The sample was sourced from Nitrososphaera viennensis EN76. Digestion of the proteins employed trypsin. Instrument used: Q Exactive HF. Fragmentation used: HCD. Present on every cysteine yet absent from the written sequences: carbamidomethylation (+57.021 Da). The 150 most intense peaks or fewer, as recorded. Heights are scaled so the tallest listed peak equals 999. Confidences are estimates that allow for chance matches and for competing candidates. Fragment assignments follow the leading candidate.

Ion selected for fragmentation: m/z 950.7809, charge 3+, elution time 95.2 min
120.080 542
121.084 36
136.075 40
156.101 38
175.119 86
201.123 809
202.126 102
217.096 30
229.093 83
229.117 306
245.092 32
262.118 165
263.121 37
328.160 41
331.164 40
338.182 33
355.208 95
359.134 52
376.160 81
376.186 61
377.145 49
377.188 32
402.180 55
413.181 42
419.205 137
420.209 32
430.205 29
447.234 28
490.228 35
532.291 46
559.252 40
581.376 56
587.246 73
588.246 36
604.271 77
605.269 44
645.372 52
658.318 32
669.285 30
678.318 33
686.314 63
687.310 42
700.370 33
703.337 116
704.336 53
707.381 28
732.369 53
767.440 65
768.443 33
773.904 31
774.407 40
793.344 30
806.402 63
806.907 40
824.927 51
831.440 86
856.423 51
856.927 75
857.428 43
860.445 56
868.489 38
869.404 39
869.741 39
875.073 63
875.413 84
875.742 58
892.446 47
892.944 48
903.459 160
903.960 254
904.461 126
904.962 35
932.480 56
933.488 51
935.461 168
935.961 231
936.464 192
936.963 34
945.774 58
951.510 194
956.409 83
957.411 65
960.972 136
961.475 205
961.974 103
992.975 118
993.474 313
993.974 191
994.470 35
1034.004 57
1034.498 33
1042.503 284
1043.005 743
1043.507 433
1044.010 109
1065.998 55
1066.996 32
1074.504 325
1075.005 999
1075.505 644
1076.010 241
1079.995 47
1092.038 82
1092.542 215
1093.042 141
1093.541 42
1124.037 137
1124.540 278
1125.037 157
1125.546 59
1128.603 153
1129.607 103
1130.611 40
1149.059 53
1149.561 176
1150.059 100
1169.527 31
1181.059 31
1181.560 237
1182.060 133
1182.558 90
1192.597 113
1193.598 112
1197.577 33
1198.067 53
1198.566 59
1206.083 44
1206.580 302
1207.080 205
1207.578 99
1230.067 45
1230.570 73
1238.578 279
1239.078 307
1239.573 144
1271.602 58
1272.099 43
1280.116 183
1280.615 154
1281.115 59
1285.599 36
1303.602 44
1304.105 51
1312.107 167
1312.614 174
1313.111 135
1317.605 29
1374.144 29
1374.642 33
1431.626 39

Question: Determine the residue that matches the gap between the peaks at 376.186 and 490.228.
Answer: The gap comes to 114.042. The residue that fits is asparagine (N), residue mass 114.043.

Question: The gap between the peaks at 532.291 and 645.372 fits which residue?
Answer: Gap 113.081: leucine or isoleucine (L/I), residue mass 113.084.

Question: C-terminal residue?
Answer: Arginine, written R.

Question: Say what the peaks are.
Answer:
175.119,y1
419.205,y3
532.291,y4
645.372,y5
774.407,y6
831.440,y7
932.480,y8
1192.597,y10
732.369,y12++
856.423,y14++
935.461,y16++
992.975,y17++
1074.504,y18++
1124.037,y19++
1181.059,y20++
229.117,b2
376.186,b3
490.228,b4
604.271,b5
703.337,b6
355.208,y3-CH4SO
402.180,y3-NH3
581.376,y5-CH4SO
767.440,y7-CH4SO
868.489,y8-CH4SO
1128.603,y10-CH4SO
700.370,y12-CH4SO++
903.459,y16-CH4SO++
960.972,y17-CH4SO++
1042.503,y18-CH4SO++
1065.998,y18-NH3++
1092.038,y19-CH4SO++
1149.059,y20-CH4SO++
587.246,b5-NH3
686.314,b6-NH3
869.404,b15-H2O++
201.123,a2
328.160,int(NNV)
376.160,int(FNN)
120.080,immonium F
136.075,immonium Y
121.084,immonium F isotope
202.126,a2 isotope
377.188,b3 isotope
420.209,y3 isotope
588.246,b5-NH3 isotope
605.269,b5 isotope
704.336,b6 isotope
768.443,y7-CH4SO isotope
856.927,y14++ isotope
857.428,y14++ 2nd isotope
903.960,y16-CH4SO++ isotope
904.461,y16-CH4SO++ 2nd isotope
904.962,y16-CH4SO++ 3rd isotope
933.488,y8 isotope
935.961,y16++ isotope
936.464,y16++ 2nd isotope
936.963,y16++ 3rd isotope
961.475,y17-CH4SO++ isotope
961.974,y17-CH4SO++ 2nd isotope
1124.540,y19++ isotope
1125.037,y19++ 2nd isotope
1125.546,y19++ 3rd isotope
1129.607,y10-CH4SO isotope
1130.611,y10-CH4SO 2nd isotope
1193.598,y10 isotope

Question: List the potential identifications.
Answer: DIFNNVYDSATFRDPYTGEIIPM(ox)R
Confidence: 0.99
Close rivals: none found